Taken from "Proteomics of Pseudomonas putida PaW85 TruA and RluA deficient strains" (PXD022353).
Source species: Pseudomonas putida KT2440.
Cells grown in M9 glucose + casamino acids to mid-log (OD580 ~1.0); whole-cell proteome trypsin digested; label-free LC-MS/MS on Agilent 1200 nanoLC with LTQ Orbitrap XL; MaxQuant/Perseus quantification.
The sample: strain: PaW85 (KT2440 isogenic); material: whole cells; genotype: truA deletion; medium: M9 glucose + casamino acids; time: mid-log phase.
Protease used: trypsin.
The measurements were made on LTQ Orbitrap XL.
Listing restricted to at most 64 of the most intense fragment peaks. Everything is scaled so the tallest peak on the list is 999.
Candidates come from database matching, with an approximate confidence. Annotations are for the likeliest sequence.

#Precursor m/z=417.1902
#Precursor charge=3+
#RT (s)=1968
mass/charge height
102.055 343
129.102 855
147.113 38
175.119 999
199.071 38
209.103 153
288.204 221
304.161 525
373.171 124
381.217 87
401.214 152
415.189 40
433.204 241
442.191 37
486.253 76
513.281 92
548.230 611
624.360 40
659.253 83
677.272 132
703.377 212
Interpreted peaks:
  102.06 imm. E
  175.12 y1+
  304.16 y2+
  373.17 b3+
  415.19 y3-H2O+
  433.20 y3+
  486.25 b4+
  548.23 y4+
  677.27 y5+
Match: DKEISEDEER
Probability: 0.98
Lower-ranked matches: -
Formula: C49H80N14O24
Intensity explained: 61%
Bond coverage: 7 of 9
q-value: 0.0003
Protein: Ribosome-recycling factor (frr, Q88MH7)
Location: 145-154
Species: Pseudomonas putida